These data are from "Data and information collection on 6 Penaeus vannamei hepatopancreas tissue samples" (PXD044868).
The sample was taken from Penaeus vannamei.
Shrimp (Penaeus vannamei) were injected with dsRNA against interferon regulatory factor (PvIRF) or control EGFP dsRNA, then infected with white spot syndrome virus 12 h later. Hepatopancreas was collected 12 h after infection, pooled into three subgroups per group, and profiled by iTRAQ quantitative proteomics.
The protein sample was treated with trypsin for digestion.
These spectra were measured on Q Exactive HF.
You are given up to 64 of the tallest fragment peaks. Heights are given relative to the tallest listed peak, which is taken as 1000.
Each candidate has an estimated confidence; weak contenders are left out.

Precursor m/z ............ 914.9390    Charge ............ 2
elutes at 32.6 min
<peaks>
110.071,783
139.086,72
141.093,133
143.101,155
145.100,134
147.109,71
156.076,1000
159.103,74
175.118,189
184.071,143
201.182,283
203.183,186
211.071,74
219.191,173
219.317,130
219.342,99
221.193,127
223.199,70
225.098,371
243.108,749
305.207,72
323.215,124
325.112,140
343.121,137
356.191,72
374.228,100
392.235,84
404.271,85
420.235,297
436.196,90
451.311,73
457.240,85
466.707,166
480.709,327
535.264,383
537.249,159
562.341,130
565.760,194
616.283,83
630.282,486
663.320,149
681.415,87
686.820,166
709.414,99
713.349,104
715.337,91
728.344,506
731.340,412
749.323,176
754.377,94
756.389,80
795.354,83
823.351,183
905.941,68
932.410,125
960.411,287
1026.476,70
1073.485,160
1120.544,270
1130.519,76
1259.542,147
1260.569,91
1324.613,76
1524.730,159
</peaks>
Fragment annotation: {"immonium H": 110.071, "y1": 156.076, "y2-18": 225.098, "y2": 243.108, "y3": 356.191, "b1": 420.235, "y4": 457.240, "b2": 535.264, "b6(2+)": 537.249, "b7(2+)": 565.760, "b8(2+)": 630.282, "b3": 663.320, "b9(2+)": 686.820, "b10-18(2+)": 728.344, "y7": 756.389, "a4": 795.354, "b4": 823.351, "prec-18(2+)": 905.941, "a5": 932.410, "b5": 960.411, "b6": 1073.485, "b7": 1130.519, "b8": 1259.542}
Putative IDs: {"(itraq8)-DDQC(cam)HLGELTISH": 0.99}
Modifications: an iTRAQ 8-plex tag on the N-terminus and carbamidomethylation on C4
Precursor error: -5.1 ppm
Bond coverage: 12 of 12
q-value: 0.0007
Precursor neutral mass: 1827.863 Da
Specificity: one end was not made by the enzyme
Order not shown by the fragments: none